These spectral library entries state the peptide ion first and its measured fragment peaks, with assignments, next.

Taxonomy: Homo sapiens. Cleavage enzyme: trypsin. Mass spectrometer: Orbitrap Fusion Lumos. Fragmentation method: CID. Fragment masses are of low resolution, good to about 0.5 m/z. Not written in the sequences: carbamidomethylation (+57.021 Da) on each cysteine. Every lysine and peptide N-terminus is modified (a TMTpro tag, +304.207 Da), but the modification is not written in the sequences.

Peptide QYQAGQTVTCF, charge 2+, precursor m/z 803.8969
[1180.82, 100] <b(8)>, [795.16, 68] <prec-H2O++>, [427.29, 51] <y(3)>, [712.46, 35], [782.53, 35],
[582.02, 33], [590.87, 29], [772.11, 29], [980.53, 21] <b(6)>, [1281.74, 18] <b(9)>,
[632.45, 16], [627.29, 16] <y(5)>, [666.90, 14], [883.50, 11] <y(8)>, [326.27, 11] <y(2)>,
[641.23, 10], [1081.67, 9] <b(7)>, [786.06, 9], [767.98, 9], [724.45, 8] <b(3)>,
[262.22, 8], [532.40, 8], [787.97, 7], [1451.76, 6], [749.53, 6],
[596.38, 6] <b(2)>, [1450.69, 5], [526.25, 5] <y(4)>, [1447.72, 5], [1446.67, 5],
[791.88, 5], [786.88, 5], [768.86, 4], [721.33, 4], [428.27, 4] <y(3) 13C>,
[812.38, 4] <y(7)>, [1449.68, 4], [1011.45, 4] <y(9)>, [981.47, 4] <b(6) 13C>, [703.49, 4]
Conf.: firm

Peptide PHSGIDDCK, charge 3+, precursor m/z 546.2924
[540.34, 100] <prec-H2O+++>, [456.37, 88] <b(6)++>, [513.99, 86] <b(7)++>, [398.92, 41] <b(5)++>, [726.36, 39] <y(3)>,
[418.47, 39], [841.42, 38] <y(4)>, [451.32, 35] <y(1)>, [611.37, 35] <y(2)>, [384.75, 34],
[593.81, 30] <b(8)++>, [342.43, 27] <b(4)++>, [539.39, 25] <b(2)>, [741.53, 17], [333.35, 16] <b(4)-H2O++>,
[534.45, 16], [738.75, 15], [518.33, 14], [528.08, 13], [740.73, 11],
[739.77, 10], [313.82, 9] <b(3)++>, [306.09, 8], [727.33, 8] <y(3) 13C>, [447.37, 7] <b(6)-H2O++>,
[510.27, 7], [304.98, 7], [270.24, 6] <b(2)++>, [511.39, 5], [435.32, 5],
[842.37, 5] <y(4) 13C>, [579.85, 5], [703.94, 5], [537.37, 5], [530.63, 4],
[375.68, 4], [541.16, 4], [525.89, 4], [256.21, 4], [452.17, 4] <y(1) 13C>
Conf.: firm